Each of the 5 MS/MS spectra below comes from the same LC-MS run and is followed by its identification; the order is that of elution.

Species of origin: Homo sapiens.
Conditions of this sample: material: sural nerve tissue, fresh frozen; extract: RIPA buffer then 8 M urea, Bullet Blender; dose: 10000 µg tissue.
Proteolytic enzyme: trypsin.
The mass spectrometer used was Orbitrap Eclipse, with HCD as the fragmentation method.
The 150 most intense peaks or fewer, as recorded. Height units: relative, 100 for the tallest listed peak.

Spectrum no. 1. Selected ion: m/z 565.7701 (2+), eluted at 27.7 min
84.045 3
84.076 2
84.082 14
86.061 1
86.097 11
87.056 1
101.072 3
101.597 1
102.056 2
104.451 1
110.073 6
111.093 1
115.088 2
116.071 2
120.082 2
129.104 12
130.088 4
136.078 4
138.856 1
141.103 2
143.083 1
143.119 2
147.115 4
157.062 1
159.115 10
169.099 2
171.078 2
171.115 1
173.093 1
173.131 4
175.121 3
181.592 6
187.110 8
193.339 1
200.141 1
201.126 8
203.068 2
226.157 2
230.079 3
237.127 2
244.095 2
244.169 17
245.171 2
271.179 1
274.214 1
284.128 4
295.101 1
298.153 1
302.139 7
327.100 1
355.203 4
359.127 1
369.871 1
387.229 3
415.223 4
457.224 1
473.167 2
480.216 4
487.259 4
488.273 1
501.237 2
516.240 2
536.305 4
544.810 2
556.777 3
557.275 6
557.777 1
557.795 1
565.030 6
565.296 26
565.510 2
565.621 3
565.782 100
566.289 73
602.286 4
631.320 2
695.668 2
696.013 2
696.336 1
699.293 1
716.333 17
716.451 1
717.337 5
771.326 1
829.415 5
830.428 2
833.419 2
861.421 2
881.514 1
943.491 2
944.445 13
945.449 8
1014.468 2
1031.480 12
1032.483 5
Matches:
* VSDINDNEPK	99%
Theoretical neutral mass: 1129.5251 Da; Cleavages seen: 8 of 9; From protein: Cadherin-19 (CDH19, Q9H159)
Peak annotations: 147.115 [y1]; 244.169 [y2]; 487.259 [y4]; 602.286 [y5]; 716.333 [y6]; 829.415 [y7]; 944.445 [y8]; 1031.480 [y9]; 516.240 [y9 2+]; 187.110 [b2]; 302.139 [b3]; 415.223 [b4]; 129.104 [y1-H2O]; 130.088 [y1-NH3]; 226.157 [y2-H2O]; 355.203 [y3-H2O]; 169.099 [b2-H2O]; 284.128 [b3-H2O]; 159.115 [a2]; 387.229 [a4]; 556.777 [parent-H2O 2+]; 565.782 [parent 2+]; 203.068 [internal-SD]; 230.079 [internal-ND]; 244.095 [internal-NE]; 359.127 [internal-DNE]; 473.167 [internal-NDNE]; 84.045 [E-H2O immonium]; 84.082 [K-NH3 immonium]; 86.097 [L/I immonium]; 87.056 [N immonium]; 102.056 [E immonium]; 245.171 [y2 13C]; 717.337 [y6 13C]; 945.449 [y8 13C]; 1032.483 [y9 13C]

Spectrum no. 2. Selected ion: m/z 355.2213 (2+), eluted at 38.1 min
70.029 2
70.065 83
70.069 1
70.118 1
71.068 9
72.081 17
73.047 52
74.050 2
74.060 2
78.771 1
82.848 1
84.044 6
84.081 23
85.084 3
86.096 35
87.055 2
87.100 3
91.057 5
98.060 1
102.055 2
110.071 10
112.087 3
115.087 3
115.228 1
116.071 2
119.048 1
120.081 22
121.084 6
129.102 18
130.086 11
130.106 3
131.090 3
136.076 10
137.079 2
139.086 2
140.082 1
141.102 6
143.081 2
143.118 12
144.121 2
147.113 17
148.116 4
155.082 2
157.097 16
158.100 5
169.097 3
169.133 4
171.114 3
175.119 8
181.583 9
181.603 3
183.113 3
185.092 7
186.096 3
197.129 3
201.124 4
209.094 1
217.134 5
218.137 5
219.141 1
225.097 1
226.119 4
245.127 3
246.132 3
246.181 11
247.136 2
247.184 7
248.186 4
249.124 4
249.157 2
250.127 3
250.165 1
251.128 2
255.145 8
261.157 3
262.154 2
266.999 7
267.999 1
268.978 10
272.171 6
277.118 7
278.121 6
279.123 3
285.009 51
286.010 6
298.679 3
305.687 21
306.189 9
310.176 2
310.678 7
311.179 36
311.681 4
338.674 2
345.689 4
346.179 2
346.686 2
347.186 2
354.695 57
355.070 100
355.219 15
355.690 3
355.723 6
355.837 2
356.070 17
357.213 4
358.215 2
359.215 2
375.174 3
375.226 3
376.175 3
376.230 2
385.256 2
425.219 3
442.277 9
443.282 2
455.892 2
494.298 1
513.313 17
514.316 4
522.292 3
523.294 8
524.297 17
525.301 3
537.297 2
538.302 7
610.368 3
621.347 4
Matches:
* VPAGLPR	99%
Theoretical neutral mass: 708.4283 Da; Cleavages seen: 6 of 6
Peak annotations: 175.119 [y1]; 272.171 [y2]; 385.256 [y3]; 442.277 [y4]; 513.313 [y5]; 610.368 [y6]; 305.687 [y6 2+]; 197.129 [b2]; 255.145 [y2-NH3]; 169.133 [a2]; 355.219 [parent 2+]; 226.119 [internal-PAG]; 70.065 [P immonium]; 72.081 [V immonium]; 86.096 [L/I immonium]; 112.087 [R-NH3 immonium]; 71.068 [P immonium 13C]; 87.100 [L/I immonium 13C]; 306.189 [y6 2+ 13C]; 355.723 [parent 2+ 13C]; 443.282 [y4 13C]; 514.316 [y5 13C]

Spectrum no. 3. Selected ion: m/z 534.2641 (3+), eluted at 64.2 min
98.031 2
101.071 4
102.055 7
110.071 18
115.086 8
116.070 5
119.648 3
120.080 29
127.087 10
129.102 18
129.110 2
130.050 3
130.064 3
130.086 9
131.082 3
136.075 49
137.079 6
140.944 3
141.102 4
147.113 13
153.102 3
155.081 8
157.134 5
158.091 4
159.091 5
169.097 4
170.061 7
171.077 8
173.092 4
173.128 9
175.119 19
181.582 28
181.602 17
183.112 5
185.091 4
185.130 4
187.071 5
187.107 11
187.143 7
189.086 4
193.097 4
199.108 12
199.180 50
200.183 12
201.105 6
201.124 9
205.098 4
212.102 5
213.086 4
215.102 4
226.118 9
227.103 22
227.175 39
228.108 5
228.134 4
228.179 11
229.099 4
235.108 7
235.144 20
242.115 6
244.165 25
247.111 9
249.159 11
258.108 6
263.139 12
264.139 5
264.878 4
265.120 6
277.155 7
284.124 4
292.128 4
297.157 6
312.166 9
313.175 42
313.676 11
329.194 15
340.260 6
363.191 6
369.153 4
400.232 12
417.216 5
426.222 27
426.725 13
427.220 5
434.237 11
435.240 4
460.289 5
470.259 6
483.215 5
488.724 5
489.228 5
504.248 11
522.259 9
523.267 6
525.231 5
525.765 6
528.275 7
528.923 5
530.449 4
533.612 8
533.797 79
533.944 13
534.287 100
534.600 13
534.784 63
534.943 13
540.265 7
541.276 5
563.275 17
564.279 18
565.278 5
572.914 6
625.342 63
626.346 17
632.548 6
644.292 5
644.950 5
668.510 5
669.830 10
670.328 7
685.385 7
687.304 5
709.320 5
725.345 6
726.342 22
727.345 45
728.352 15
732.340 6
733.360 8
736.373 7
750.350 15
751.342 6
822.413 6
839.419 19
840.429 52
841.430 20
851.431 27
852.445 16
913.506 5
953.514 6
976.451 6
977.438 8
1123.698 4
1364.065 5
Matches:
* YVTSAPMPEPQAPGR	99%
Theoretical neutral mass: 1599.7715 Da; Cleavages seen: 7 of 14
Peak annotations: 175.119 [y1]; 329.194 [y3]; 400.232 [y4]; 625.342 [y6]; 313.175 [y6 2+]; 851.431 [y8]; 426.222 [y8 2+]; 540.265 [y10 2+]; 669.830 [y13 2+]; 263.139 [b2]; 522.259 [b5]; 750.350 [b7]; 976.451 [b9]; 158.091 [y1-NH3]; 312.166 [y3-NH3]; 736.373 [y7-H2O]; 417.216 [y8-H2O 2+]; 504.248 [b5-H2O]; 732.340 [b7-H2O]; 235.144 [a2]; 226.118 [internal-APG]; 297.157 [internal-PQA]; 101.071 [Q immonium]; 102.055 [E immonium]; 136.075 [Y immonium]; 137.079 [Y immonium 13C]; 313.676 [y6 2+ 13C]; 426.725 [y8 2+ 13C]; 523.267 [b5 13C]; 626.346 [y6 13C]; 670.328 [y13 2+ 13C]

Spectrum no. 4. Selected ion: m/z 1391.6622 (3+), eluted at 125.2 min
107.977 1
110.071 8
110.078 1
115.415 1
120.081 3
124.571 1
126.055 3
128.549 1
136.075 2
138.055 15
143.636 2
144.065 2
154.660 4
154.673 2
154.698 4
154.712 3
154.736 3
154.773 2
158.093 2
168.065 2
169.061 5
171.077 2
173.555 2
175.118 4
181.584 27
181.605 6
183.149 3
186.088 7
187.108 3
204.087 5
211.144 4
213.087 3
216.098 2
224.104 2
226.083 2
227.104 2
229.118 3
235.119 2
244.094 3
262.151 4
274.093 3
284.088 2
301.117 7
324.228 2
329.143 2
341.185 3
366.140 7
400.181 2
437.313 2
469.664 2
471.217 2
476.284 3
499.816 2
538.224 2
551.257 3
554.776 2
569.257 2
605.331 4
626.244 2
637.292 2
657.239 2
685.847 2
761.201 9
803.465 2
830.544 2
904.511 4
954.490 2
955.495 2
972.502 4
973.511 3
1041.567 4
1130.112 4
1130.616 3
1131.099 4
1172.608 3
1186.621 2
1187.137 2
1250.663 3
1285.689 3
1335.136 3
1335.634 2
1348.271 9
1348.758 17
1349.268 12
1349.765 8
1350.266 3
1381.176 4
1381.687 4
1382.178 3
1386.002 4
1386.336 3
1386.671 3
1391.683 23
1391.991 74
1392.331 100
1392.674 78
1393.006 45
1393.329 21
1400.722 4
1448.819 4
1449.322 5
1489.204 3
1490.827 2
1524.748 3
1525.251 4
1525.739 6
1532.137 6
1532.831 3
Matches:
* NADVNELQEIASEPDSTHVYNVAEFDLMHTVVESLTR	90%
Theoretical neutral mass: 4171.9644 Da; Cleavages seen: 12 of 36; From protein: Collagen alpha-1(XIV) chain (COL14A1, Q05707)
Peak annotations: 175.118 [y1]; 476.284 [y4]; 605.331 [y5]; 803.465 [y7]; 904.511 [y8]; 1041.567 [y9]; 1172.608 [y10]; 1285.689 [y11]; 1400.722 [y12]; 186.088 [b2]; 301.117 [b3]; 400.181 [b4]; 169.061 [b2-NH3]; 284.088 [b3-NH3]; 626.244 [b6-NH3]; 158.093 [a2]; 1386.002 [parent-NH3 3+]; 538.224 [internal-PDSTH]; 637.292 [internal-PDSTHV]; 110.071 [H immonium]; 120.081 [F immonium]; 136.075 [Y immonium]; 1386.336 [parent-NH3 3+ 13C]; 1386.671 [parent-NH3 3+ 13C2]

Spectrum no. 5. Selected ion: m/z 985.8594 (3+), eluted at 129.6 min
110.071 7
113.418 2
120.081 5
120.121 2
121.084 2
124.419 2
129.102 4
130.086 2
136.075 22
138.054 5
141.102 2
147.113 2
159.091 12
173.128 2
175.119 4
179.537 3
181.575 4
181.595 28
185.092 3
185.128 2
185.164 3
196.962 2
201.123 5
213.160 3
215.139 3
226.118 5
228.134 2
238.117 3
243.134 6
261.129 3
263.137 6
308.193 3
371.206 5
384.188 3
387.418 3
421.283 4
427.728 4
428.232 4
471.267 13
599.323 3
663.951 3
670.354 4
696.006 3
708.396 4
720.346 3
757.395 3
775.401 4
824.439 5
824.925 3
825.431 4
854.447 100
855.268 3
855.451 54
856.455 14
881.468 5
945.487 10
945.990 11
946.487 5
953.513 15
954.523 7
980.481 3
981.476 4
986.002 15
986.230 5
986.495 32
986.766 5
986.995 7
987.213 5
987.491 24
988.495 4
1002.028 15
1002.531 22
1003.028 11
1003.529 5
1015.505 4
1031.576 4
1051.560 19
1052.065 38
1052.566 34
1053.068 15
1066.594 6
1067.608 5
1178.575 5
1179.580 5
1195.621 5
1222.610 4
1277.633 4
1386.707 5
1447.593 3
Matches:
* LAWPPLLTADSGYYVLELVPSAQPGAAR	90%
Theoretical neutral mass: 2954.5542 Da; Cleavages seen: 10 of 27; From protein: von Willebrand factor A domain-containing protein 1 (VWA1, Q6PCB0)
Peak annotations: 175.119 [y1]; 471.267 [y5]; 599.323 [y6]; 670.354 [y7]; 757.395 [y8]; 854.447 [y9]; 427.728 [y9 2+]; 953.513 [y10]; 1066.594 [y11]; 185.128 [b2]; 371.206 [b3]; 226.118 [internal-PGA]; 308.193 [internal-PPL]; 384.188 [internal-PSAQ]; 421.283 [internal-PPLL]; 136.075 [Y immonium]; 159.091 [W immonium]; 428.232 [y9 2+ 13C]; 855.451 [y9 13C]; 856.455 [y9 13C2]; 954.523 [y10 13C]